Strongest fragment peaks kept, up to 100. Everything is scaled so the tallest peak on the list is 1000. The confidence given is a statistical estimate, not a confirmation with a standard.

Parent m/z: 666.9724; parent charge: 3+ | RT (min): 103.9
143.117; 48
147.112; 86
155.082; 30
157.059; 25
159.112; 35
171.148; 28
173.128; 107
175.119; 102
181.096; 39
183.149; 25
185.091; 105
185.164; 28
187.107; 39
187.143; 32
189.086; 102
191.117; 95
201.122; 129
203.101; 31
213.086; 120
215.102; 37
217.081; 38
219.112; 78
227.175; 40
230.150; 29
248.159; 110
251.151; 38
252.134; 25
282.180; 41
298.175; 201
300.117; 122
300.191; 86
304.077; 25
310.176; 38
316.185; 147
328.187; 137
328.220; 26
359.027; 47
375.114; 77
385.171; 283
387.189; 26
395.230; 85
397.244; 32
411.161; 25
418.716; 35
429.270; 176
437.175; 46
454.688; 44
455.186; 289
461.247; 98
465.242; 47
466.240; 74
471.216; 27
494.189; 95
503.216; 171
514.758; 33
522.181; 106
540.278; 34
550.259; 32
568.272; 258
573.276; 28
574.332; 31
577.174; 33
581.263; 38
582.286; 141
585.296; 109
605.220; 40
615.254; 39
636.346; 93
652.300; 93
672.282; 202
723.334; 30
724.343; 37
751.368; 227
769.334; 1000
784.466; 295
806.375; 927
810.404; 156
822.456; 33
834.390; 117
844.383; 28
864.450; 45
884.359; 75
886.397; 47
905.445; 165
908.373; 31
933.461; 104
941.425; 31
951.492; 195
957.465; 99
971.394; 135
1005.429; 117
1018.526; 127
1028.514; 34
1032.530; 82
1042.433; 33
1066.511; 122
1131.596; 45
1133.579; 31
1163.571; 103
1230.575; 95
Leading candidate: DTTHIK(gg)FASDPGC(mmts)AFTK
Match confidence: good
PTMs: a diglycine remnant of ubiquitin on K6 and methylthio (MMTS) blocking on C13; Chemical formula: C86H131N23O28S2; Calculated mass: 1997.8975 Da; Matched intensity: 38%; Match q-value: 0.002; Neutral mass: 1997.895 Da
Annotated peaks: y1 at 147.112, y2 at 248.159, y3 at 395.230, y5 at 615.254, y6 at 672.282, y7 at 769.334, y7++ at 385.171, y8 at 884.359, y9 at 971.394, y10 at 1042.433, b2 at 217.081, b4 at 455.186, b5 at 568.272, b6 at 810.404, b7 at 957.465, b8 at 1028.514, b8++ at 514.758, b10 at 1230.575, y2-H2O at 230.150, b3-H2O at 300.117, b4-H2O at 437.175, b5-H2O at 550.259, a2 at 189.086, a5 at 540.278, int. PGC(mmts) at 304.077, int. PGC(mmts)A at 375.114, int. K(gg)FA at 461.247, int. PGC(mmts)AF at 522.181, int. IK(gg)FA at 574.332

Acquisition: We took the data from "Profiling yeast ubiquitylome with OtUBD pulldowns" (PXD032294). The sample was prepared from Saccharomyces cerevisiae. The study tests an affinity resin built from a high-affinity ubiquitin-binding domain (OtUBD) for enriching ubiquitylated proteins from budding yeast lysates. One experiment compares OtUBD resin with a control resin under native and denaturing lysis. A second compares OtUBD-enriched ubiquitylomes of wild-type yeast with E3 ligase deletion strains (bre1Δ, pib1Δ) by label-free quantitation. Sample details: material: whole cell lysate, affinity pulldown eluate; medium: YPD; time: mid-exponential phase. Digestion was done with trypsin. Instrument | Q Exactive.